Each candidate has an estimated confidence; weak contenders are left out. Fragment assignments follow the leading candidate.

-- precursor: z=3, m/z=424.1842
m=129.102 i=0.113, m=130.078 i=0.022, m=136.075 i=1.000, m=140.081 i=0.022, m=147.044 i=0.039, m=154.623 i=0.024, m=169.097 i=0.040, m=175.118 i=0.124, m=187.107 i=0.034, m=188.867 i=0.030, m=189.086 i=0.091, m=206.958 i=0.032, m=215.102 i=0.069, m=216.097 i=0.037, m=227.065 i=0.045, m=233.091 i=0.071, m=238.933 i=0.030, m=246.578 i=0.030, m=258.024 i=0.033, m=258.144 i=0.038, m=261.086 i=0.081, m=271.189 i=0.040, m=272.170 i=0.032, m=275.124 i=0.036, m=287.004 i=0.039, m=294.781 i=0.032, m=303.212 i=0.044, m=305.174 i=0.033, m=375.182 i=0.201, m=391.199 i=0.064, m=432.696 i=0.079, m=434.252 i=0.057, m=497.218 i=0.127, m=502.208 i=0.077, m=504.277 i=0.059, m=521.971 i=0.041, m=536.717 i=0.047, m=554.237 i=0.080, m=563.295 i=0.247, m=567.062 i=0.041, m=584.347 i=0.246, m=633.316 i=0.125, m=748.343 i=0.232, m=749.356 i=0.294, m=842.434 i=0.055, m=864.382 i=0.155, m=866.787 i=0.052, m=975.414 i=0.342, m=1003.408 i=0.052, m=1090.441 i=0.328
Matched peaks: y1 +R at 175.118; y2 +K at 303.212; y3 +M at 434.252; y4 +E at 563.295; y6 +GE at 749.356; y6^2 at 375.182; y7 +D at 864.382; y7^2 at 432.696; y8^2 +E at 497.218; y9^2 +N at 554.237; y8-H2O at 975.414; y9-NH3 at 1090.441; b2-NH3 at 261.086; Y immonium at 136.075
Sequences that fit:
1. YNEDGEEMKR	0.99
Modifications: none; Chemical formula: C51H79N15O21S; Calculated mass: 1269.5296 Da; Precursor error: +0.9 ppm; Matched intensity: 60%; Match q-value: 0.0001; Precursor neutral mass: 1269.531 Da; Order not fixed by the main ion series: G5-E6

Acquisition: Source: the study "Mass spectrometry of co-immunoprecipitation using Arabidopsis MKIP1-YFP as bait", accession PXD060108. Origin (species): Arabidopsis thaliana. The sample: strain: Col-0; extract: anti-YFP co-immunoprecipitate. Protease for the digest: trypsin. Instrument | Q Exactive. These are deconvoluted peaks, so an ion of higher charge, the precursor included, can appear at its 1+ m/z.